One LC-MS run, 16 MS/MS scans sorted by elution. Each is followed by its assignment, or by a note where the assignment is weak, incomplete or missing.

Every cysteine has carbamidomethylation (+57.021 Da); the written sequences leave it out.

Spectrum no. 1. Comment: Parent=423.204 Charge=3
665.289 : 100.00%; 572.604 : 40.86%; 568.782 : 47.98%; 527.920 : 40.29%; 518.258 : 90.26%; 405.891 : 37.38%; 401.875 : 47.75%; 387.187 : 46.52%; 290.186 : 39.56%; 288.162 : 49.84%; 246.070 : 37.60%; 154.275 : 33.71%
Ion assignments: 518.26 (y(4)); 665.29 (y(5) +M(+15.99)); 568.78 (y(9)^2); 387.19 (y(3)-NH3); 401.88 (parent-CH4SO^3)
Possible identities:
* MKETIM(+15.99)NQEK	high, 90%
Monoisotopic mass: 1266.5948 Da
Explained intensity: 54%
Precursor neutral mass: 1266.590 Da

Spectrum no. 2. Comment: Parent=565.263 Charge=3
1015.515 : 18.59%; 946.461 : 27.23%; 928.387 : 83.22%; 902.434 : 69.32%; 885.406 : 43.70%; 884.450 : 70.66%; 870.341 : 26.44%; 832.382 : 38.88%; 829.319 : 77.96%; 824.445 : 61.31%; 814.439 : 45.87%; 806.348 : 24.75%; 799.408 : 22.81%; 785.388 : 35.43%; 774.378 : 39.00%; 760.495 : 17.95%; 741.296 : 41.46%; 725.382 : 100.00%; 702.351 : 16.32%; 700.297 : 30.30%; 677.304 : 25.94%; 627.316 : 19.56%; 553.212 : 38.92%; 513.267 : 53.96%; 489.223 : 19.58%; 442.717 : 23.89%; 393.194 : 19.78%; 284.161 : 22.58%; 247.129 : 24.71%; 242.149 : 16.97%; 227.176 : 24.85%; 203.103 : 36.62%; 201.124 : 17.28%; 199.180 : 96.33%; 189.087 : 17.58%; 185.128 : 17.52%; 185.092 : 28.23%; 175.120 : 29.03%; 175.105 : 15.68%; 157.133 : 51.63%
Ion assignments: 175.12 (y(1) +R); 393.19 (y(3) +AM(+15.99)); 553.21 (y(4) +C); 741.30 (y(6) +ST); 870.34 (y(7) +E); 725.38 (b(7)); 824.45 (b(8) +V); 489.22 (y(4)-CH4SO); 677.30 (y(6)-CH4SO); 806.35 (y(7)-CH4SO)
Possible identities:
* KPGLEEAVESTCAM(+15.99)R	high, 90%
Monoisotopic mass: 1692.7811 Da
Explained intensity: 26%
Precursor neutral mass: 1692.767 Da

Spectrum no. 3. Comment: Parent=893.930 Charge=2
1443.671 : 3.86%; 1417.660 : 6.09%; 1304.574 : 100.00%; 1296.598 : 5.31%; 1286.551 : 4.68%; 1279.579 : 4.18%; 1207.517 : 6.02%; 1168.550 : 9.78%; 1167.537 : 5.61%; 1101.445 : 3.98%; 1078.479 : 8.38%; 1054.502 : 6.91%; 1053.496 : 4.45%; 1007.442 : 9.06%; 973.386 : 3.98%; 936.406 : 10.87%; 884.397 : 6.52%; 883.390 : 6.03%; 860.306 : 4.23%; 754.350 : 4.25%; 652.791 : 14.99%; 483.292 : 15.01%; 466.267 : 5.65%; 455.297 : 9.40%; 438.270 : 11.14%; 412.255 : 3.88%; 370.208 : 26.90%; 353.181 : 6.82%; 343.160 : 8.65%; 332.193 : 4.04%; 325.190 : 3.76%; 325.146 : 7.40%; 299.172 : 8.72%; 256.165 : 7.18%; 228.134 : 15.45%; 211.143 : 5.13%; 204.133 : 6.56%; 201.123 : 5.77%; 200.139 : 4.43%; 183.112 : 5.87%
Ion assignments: 204.13 (y(2) +GK); 332.19 (y(3) +Q); 936.41 (y(8)); 1007.44 (y(9) +A); 1078.48 (y(10) +A); 1207.52 (y(11) +E); 1304.57 (y(12) +P); 652.79 (y(12)^2); 1417.66 (y(13) +L); 256.17 (b(3) +AAL); 370.21 (b(4) +N); 483.29 (b(5) +L); 353.18 (b(4)-NH3); 466.27 (b(5)-NH3); 455.30 (a(5)); 200.14 (internal LN-CO); 211.14 (internal LP); 228.13 (internal LN); 299.17 (internal ALN); 412.26 (internal ALNL); 438.27 (internal LNLP)
Possible identities:
* AALNLPEAASCDEIQGK	very high, 99%
Monoisotopic mass: 1785.8567 Da
Explained intensity: 73%
Precursor neutral mass: 1785.845 Da

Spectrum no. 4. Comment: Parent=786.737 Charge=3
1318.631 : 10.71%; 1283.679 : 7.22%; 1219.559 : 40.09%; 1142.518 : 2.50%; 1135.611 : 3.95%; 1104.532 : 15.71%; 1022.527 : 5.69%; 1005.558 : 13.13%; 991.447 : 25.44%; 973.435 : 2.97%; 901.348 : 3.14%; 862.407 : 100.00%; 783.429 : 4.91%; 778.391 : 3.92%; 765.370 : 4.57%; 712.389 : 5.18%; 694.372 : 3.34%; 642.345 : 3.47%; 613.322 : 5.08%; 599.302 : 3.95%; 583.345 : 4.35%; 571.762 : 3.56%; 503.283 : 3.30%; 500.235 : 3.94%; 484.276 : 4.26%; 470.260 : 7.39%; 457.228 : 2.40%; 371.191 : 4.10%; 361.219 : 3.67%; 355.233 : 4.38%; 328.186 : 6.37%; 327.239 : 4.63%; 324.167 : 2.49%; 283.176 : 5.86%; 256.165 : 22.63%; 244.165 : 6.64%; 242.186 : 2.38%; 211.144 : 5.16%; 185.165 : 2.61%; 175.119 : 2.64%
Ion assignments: 244.17 (y(2) +PK); 1283.68 (y(13)); 642.35 (y(13)^2); 783.43 (y(16)^2 +PGK)
Possible identities:
* MPSFGVSSPGKPTVDASLDVAAPK	low, 40%
* M(+15.99)PSFGVSAPGKPTVDASLDVAAPK	very low, 15%
Another sequence also explains some of the peaks.
Precursor neutral mass: 2357.189 Da
Likely also present: AALVDLEPGTMDSVR (2+, m/z 787.39): 175.12 (y(1)); 256.17 (b(3)); 355.23 (b(4)); 361.22 (y(3)); 470.26 (b(5)); 583.35 (b(6)); 712.39 (b(7)); 862.41 (y(8)); 991.45 (y(9)); 1104.53 (y(10)); 1219.56 (y(11)); 1318.63 (y(12))

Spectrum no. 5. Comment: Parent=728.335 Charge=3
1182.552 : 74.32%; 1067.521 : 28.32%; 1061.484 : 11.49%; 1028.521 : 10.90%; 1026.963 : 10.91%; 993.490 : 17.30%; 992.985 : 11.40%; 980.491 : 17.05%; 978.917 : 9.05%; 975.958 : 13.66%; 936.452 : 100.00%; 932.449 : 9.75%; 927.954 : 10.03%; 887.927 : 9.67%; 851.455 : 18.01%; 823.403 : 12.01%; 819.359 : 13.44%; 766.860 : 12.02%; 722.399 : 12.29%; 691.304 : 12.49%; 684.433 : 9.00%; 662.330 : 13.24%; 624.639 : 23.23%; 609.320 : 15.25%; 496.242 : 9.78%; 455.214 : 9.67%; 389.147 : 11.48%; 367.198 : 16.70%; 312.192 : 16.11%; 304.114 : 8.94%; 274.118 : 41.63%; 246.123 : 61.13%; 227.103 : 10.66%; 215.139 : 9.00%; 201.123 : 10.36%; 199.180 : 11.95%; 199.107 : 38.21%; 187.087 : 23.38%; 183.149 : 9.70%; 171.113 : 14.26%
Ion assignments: 975.96 (y(16)^2); 496.24 (y(8)-NH3^2)
Possible identities:
* MTDAERDQIDQDAQIFMR	low, 60%
Precursor neutral mass: 2181.983 Da

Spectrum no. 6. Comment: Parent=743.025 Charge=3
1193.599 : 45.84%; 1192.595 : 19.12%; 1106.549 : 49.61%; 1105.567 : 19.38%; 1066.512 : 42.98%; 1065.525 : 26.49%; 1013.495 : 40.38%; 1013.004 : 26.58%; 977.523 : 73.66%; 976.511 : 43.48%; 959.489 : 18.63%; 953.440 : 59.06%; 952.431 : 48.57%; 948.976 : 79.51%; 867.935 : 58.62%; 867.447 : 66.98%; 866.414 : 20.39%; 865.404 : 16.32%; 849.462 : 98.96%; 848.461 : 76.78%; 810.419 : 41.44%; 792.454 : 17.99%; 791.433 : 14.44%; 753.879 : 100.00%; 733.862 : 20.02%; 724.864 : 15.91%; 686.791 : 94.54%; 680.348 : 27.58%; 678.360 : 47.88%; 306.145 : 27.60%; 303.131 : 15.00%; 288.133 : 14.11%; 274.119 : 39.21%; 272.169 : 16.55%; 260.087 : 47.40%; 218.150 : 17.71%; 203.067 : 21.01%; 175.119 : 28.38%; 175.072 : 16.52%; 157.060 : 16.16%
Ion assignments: 218.15 (y(2) +AK); 680.35 (y(12)^2); 753.88 (y(13)^2 +F); 810.42 (y(14)^2 +I); 867.45 (y(15)^2 +N); 948.98 (y(16)^2 +Y); 1013.00 (y(18)^2 +GA); 203.07 (b(2) +SD); 260.09 (b(3) +G); 175.07 (a(2))
Possible identities:
* SDGAYNIFANDRESIENLAK	high, 90%
Monoisotopic mass: 2226.0553 Da
Explained intensity: 28%
Precursor neutral mass: 2226.053 Da
Likely also present: GSFSEQGINEFLR (2+, m/z 742.36): 175.12 (y(1)); 678.36 (y(5)); 848.46 (y(7)); 1105.57 (y(9)); 1192.60 (y(10))

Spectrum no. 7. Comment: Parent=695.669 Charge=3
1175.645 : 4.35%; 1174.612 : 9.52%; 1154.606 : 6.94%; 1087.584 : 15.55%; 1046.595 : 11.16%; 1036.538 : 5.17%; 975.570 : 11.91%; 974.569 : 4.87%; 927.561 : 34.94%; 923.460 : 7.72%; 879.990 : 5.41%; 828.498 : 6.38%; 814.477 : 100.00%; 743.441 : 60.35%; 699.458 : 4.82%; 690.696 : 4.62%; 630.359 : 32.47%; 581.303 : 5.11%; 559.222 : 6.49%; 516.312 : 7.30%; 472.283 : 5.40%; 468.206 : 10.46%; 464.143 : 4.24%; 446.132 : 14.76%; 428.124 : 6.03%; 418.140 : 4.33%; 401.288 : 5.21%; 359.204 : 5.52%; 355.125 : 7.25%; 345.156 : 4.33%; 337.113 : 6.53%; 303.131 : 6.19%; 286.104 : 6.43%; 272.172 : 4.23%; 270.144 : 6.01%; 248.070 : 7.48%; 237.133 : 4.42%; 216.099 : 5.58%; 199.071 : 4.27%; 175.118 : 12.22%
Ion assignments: 175.12 (y(1) +R); 581.30 (y(5)); 923.46 (y(8) +DIN); 1036.54 (y(9) +L); 216.10 (b(2) +SQ); 199.07 (b(2)-NH3)
Possible identities:
* SQEQVDNFTLDINTAYAR	high, 90%
Monoisotopic mass: 2083.9811 Da
Explained intensity: 8%
Precursor neutral mass: 2083.985 Da
Likely also present: ESSCLALNDLLR (2+, m/z 695.85): 401.29 (y(3)); 464.14 (b(4)); 516.31 (y(4)); 630.36 (y(5)); 743.44 (y(6)); 814.48 (y(7)); 927.56 (y(8))

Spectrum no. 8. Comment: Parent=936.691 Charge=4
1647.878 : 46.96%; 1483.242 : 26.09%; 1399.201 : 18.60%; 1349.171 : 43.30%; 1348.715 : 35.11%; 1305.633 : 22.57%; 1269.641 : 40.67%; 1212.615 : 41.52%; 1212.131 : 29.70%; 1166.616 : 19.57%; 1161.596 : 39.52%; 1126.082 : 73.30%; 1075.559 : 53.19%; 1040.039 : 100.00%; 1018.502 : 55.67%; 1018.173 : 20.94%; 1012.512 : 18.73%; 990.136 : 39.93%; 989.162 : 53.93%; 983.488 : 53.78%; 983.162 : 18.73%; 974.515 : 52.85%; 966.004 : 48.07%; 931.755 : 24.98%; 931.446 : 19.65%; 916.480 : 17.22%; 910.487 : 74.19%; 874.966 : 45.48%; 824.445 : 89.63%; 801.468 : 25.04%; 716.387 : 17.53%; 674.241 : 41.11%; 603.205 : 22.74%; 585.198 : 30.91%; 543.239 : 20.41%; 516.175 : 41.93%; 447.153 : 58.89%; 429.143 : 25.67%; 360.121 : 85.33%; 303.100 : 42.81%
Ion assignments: 801.47 (y(6)); 916.48 (y(7) +D); 1166.62 (y(9) +HL); 1647.88 (y(14)); 824.45 (y(14)^2); 874.97 (y(15)^2 +T); 910.49 (y(16)^2 +A); 974.52 (y(17)^2 +Q); 1040.04 (y(18)^2 +M); 1075.56 (y(19)^2 +A); 1126.08 (y(20)^2 +T); 1161.60 (y(21)^2 +A); 1212.13 (y(22)^2 +T); 1269.64 (y(23)^2 +D); 1399.20 (y(26)^2 +TSA); 1483.24 (y(28)^2 +PA); 989.16 (y(28)^3); 1018.17 (y(29)^3 +S); 303.10 (b(2) +(+42.01)-ME); 360.12 (b(3) +G); 447.15 (b(4) +S); 966.00 (y(17)-NH3^2); 429.14 (b(4)-H2O); 516.18 (b(5)-H2O); 603.21 (b(6)-H2O); 674.24 (b(7)-H2O); 543.24 (internal PATSAD); 1018.50 (y(29)^3 isotope)
Possible identities:
* (+42.01)-MEGSSSASPATSADTATAMQATPAALEHLDQEQIKR	very high, 99%
Monoisotopic mass: 3742.7414 Da
Explained intensity: 78%
Protein: Ribosomal L1 domain-containing protein 1 (Rsl1d1, G3GWL7)
Precursor neutral mass: 3742.735 Da

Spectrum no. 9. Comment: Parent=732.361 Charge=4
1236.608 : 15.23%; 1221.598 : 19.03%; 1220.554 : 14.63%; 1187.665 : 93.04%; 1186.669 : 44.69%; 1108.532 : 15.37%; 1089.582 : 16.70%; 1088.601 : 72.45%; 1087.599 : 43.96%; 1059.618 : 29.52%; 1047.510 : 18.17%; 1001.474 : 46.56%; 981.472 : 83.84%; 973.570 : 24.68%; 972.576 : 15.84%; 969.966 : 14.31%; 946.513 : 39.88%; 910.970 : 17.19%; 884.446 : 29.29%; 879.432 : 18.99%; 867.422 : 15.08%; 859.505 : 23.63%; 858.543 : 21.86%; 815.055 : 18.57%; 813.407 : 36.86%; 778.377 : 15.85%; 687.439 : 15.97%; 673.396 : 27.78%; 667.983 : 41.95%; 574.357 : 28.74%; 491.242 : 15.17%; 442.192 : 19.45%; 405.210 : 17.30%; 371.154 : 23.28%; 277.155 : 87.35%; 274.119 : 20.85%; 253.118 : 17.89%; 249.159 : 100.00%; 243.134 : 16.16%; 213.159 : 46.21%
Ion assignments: 879.43 (y(15)^2); 1001.47 (y(17)^2 +PM(+15.99)); 667.98 (y(17)^3); 815.06 (y(22)^3); 213.16 (b(2) +VI)
Possible identities:
* VIISAPSADAPM(+15.99)FVMGVNQDKYDNSLK	low, 50%
* VIISAPSADAPMFVM(+15.99)GVNQDKYDNSLK	very low, 10%
The site of the modification is ambiguous.
Precursor neutral mass: 2925.415 Da

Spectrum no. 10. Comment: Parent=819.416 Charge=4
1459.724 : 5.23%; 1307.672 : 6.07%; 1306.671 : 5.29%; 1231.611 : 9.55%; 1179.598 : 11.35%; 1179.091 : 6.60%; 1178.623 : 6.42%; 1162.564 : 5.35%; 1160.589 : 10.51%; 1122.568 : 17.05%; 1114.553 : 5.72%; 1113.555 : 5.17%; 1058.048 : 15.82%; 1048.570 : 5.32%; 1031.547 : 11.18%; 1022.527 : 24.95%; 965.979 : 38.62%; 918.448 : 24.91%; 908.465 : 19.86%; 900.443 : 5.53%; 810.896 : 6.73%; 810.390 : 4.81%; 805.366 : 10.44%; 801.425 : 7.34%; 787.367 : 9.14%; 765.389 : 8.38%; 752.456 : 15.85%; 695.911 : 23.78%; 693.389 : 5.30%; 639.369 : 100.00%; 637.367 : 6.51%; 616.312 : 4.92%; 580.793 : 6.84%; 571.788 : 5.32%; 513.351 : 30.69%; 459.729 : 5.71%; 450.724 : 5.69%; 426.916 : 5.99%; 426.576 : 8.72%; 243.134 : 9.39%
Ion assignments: 918.45 (y(9)); 459.73 (y(9)^2); 1031.55 (y(10) +L); 1231.61 (y(12) +EA); 616.31 (y(12)^2); 801.43 (y(15)^2 +KEL); 965.98 (b(17)^2); 1022.53 (b(18)^2 +L); 1122.57 (b(20)^2 +EA); 1179.09 (b(21)^2 +L); 900.44 (y(9)-H2O); 450.72 (y(9)-H2O^2); 1113.56 (b(20)-H2O^2); 1179.60 (b(21)^2 isotope)
Possible identities:
* TM(+15.99)LDEEDVKVAVDVLKELEALMPSAAGQEK	low, 60%
Precursor neutral mass: 3273.635 Da

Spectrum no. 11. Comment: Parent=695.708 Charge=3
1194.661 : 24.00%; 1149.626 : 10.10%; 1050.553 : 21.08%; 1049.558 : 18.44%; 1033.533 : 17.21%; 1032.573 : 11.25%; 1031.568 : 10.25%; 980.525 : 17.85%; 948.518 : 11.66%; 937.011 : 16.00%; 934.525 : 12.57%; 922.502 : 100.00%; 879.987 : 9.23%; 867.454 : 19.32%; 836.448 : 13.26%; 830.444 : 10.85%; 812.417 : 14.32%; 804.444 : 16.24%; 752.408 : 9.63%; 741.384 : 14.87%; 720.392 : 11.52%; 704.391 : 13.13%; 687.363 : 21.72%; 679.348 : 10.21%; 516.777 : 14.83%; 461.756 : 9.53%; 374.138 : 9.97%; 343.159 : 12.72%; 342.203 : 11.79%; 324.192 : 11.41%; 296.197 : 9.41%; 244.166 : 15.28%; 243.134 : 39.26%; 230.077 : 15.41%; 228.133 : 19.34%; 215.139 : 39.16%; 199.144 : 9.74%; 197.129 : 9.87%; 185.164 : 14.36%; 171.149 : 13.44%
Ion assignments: 804.44 (y(7)); 1031.57 (y(9) +NL); 741.38 (b(7)); 812.42 (b(8) +A); 1032.57 (y(9) isotope)
Possible identities:
* GRDAILDALENLTADELKK	low, 60%
Precursor neutral mass: 2084.102 Da

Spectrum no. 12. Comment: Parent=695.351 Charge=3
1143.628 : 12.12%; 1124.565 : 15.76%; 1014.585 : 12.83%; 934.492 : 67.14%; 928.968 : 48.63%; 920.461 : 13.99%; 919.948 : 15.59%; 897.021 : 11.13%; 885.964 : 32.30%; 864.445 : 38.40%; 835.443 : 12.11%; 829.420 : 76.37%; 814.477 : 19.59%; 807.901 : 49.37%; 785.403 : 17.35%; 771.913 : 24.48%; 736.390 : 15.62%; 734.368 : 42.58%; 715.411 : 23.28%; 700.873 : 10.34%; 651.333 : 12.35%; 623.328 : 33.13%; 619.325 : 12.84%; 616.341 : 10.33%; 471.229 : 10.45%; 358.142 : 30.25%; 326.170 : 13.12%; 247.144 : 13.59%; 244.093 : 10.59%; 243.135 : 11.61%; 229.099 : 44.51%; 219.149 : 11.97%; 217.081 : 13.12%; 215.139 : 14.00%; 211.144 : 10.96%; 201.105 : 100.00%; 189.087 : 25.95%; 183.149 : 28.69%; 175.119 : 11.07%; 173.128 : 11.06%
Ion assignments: 175.12 (y(1) +R); 651.33 (y(10)^2); 700.87 (y(11)^2 +V); 736.39 (y(12)^2 +A); 771.91 (y(13)^2 +A); 829.42 (y(14)^2 +D); 885.96 (y(15)^2 +L); 934.49 (y(16)^2 +P); 623.33 (y(16)^3); 217.08 (b(2) +SE); 189.09 (a(2)); 326.17 (internal PLD)
Possible identities:
* SEPLDAAVIEEELDELRR	high, 90%
Monoisotopic mass: 2083.0433 Da
Explained intensity: 34%
Precursor neutral mass: 2083.031 Da

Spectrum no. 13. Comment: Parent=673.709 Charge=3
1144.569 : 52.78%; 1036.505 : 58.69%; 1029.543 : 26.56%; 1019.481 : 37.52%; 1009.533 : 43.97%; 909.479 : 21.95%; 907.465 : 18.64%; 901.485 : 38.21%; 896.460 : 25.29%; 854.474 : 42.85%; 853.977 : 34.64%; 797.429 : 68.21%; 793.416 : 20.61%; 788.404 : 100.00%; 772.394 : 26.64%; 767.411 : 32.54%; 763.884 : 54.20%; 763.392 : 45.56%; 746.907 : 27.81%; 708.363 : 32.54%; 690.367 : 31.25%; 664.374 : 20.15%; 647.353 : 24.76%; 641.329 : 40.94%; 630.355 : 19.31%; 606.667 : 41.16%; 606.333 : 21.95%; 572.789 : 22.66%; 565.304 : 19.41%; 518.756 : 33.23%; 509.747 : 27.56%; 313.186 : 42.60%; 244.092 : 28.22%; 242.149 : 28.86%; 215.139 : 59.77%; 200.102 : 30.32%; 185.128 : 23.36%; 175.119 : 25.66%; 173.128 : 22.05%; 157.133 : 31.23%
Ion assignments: 175.12 (y(1) +R); 630.36 (y(5)); 767.41 (y(6) +H); 896.46 (y(7) +E); 1009.53 (y(8) +L); 690.37 (y(11)^2 +EQI); 746.91 (y(12)^2 +L); 797.43 (y(13)^2 +T); 853.98 (y(14)^2 +L); 185.13 (b(2) +LA); 313.19 (b(3) +Q); 909.48 (y(15)-NH3^2); 157.13 (a(2)); 854.47 (y(14)^2 isotope)
Possible identities:
* LAQLTLEQILEHLDNLR	very high, 99%
Monoisotopic mass: 2018.1160 Da
Explained intensity: 34%
Precursor neutral mass: 2018.105 Da
Likely also present: QSVHLVENEIQASIDQIFSHLER (4+, m/z 673.85): 565.30 (b(5)); 664.37 (b(6)); 788.40 (y(6)); 793.42 (b(7)); 901.49 (y(7)); 907.47 (b(8)); 1029.54 (y(8)); 1036.51 (b(9)); 1144.57 (y(9))

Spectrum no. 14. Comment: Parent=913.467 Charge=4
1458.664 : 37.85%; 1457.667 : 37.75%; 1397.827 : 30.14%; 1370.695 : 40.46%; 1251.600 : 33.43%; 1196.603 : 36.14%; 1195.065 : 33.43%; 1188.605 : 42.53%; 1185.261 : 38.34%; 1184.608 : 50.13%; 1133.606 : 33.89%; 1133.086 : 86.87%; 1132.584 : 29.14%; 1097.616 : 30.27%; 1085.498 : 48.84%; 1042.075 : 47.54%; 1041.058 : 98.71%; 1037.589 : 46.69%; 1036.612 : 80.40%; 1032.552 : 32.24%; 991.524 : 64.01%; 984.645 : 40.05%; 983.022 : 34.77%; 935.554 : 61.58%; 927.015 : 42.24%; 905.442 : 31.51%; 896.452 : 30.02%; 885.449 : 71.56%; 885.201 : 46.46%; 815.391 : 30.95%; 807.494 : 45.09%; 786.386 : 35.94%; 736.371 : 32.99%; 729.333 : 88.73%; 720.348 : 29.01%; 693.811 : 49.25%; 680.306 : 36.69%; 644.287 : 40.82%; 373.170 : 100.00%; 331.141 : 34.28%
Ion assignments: 807.49 (y(7)); 935.55 (y(8) +Q); 1036.61 (y(9) +T); 927.02 (y(16)^2); 991.52 (y(17)^2 +E); 1041.06 (y(18)^2 +V); 1097.62 (y(19)^2 +L); 1184.61 (y(32)^3); 1085.50 (b(10)); 693.81 (b(13)^2 +TAE); 1457.67 (b(14) +A); 729.33 (b(14)^2); 1251.60 (b(23)^2); 983.02 (y(17)-NH3^2); 1032.55 (y(18)-NH3^2); 373.17 (internal ATAE); 1458.66 (b(14) isotope)
Possible identities:
* VSDDTVM(+15.99)HLATAEALVEADKFQNLTQLYSLLAK	high, 90%
Monoisotopic mass: 3649.8549 Da
Explained intensity: 50%
Precursor neutral mass: 3649.839 Da

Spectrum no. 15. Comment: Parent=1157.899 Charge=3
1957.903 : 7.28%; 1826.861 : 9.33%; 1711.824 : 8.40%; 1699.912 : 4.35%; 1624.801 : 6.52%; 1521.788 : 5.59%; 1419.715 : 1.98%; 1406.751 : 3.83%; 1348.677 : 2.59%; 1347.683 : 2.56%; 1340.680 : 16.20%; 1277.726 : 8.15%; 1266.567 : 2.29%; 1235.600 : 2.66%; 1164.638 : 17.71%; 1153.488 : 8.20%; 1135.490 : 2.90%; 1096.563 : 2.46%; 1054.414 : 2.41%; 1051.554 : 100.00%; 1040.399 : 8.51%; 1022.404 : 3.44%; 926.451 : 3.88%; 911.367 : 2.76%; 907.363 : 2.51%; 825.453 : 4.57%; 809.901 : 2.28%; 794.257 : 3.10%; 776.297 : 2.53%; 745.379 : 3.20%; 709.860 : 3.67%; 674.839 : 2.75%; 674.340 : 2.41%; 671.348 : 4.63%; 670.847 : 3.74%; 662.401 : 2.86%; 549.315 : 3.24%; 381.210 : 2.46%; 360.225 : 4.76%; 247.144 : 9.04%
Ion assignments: 381.21 (y(3) +FSK); 926.45 (y(9)); 1096.56 (y(11) +GI); 1340.68 (y(13) +PF); 670.85 (y(13)^2); 1347.68 (b(12)); 674.34 (b(12)^2); 709.86 (b(13)^2 +A); 745.38 (b(14)^2 +A); 809.90 (b(15)^2 +E); 671.35 (y(13)^2 isotope); 674.84 (b(12)^2 isotope); 1348.68 (b(12) isotope)
Possible identities:
* DVESDTAKQFLLAAEAVDDIPFGITSNSGVFSK	high, 90%
Monoisotopic mass: 3470.7093 Da
Explained intensity: 18%
Precursor neutral mass: 3470.675 Da

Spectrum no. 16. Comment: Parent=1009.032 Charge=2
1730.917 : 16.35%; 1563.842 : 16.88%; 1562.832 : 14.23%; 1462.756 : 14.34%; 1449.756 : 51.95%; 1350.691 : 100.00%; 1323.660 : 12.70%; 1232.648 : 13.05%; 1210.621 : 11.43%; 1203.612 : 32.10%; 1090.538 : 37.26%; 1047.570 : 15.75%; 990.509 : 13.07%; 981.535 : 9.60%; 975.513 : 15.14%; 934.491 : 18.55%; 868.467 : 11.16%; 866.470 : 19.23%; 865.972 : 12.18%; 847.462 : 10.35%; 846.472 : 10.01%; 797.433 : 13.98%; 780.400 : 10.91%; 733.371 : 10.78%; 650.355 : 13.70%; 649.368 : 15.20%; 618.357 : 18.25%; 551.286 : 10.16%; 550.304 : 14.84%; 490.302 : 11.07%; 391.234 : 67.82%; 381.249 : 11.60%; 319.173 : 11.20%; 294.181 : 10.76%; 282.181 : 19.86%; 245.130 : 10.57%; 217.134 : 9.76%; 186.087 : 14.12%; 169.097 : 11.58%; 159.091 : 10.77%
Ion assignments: 319.17 (y(3) +GSR); 618.36 (y(6) +SVL); 733.37 (y(7) +D); 846.47 (y(8) +I); 975.51 (y(9) +E); 1090.54 (y(10) +D); 1203.61 (y(11) +L); 1350.69 (y(12) +F); 1449.76 (y(13) +V); 1562.83 (y(14) +L); 1730.92 (y(16) +PA); 865.97 (y(16)^2); 186.09 (b(2) +AN); 550.30 (b(6)-H2O); 551.29 (b(6)-NH3); 649.37 (b(7)-H2O); 650.36 (b(7)-NH3); 797.43 (b(8)-NH3); 169.10 (internal PA); 282.18 (internal PAL); 381.25 (internal PALV); 866.47 (y(16)^2 isotope); 1563.84 (y(14) isotope)
Possible identities:
* ANTPALVFLDEIDSVLGSR	very high, 99%
Monoisotopic mass: 2016.0528 Da
Explained intensity: 65%
Precursor neutral mass: 2016.049 Da

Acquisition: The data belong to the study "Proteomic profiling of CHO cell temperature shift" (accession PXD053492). The sample was sourced from Cricetulus griseus. Sample details: strain: CHO-K1 (monoclonal antibody producing); material: cells; medium: SFM-II; treatment: 37 °C (no shift). Protein digestion was performed with trypsin. These are HCD spectra acquired on Orbitrap Eclipse.